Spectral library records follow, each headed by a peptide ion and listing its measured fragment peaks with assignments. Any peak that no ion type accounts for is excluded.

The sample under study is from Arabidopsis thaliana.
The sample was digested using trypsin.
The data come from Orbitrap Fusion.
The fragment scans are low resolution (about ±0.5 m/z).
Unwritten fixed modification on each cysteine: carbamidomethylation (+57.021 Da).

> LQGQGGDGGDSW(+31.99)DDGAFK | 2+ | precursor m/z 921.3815
```text
	225.16, 212 b(2)-NH3
	242.12, 665 b(2)
	294.13, 467 y(2)
	299.18, 261 b(3)
	365.08, 138 y(3)
	422.27, 308 y(4)
	427.09, 251 b(4)
	513.28, 538 a(6)
	537.23, 269 y(5)
	628.29, 310 a(7)
	638.30, 123 b(7)-H2O
	652.20, 160 y(6)
	772.26, 136 y(15)++
	800.84, 235 y(16)++
	870.31, 188 y(7)
	957.39, 491 y(8)
	958.38, 184 y(8) M+1
	1072.46, 121 y(9)
	1129.49, 180 y(10)
	1186.51, 826 y(11)
	1187.46, 375 y(11) M+1
	1301.49, 314 y(12)
	1302.60, 160 y(12) M+1
	1358.47, 175 y(13)
	1359.46, 128 y(13) M+1
	1415.61, 999 y(14)
	1416.58, 751 y(14) M+1
	1600.57, 747 y(16)
	1601.66, 635 y(16) M+1
```
Chance of being right: 90%

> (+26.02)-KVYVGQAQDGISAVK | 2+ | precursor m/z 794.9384
```text
	136.09, 190 immonium Y
	147.13, 289 y(1)
	155.09, 900 b(1)
	246.13, 275 y(2)
	254.14, 224 b(2)
	317.22, 385 y(3)
	389.30, 188 a(3)
	404.22, 229 y(4)
	417.20, 404 b(3)
	488.26, 209 a(4)
	516.25, 712 b(4)
	573.45, 182 b(5)
	574.39, 526 y(6)
	772.36, 237 b(7)
	786.38, 667 precursor-H2O++
	888.58, 199 y(9)
	1016.43, 255 y(10)
	1072.49, 250 b(10)
	1073.62, 999 y(11)
	1074.43, 604 y(11) M+1
	1172.66, 580 y(12)
	1185.63, 139 b(11)
	1335.77, 816 y(13)
	1336.66, 759 y(13) M+1
	1434.84, 125 y(14)
```
Chance of being right: 90%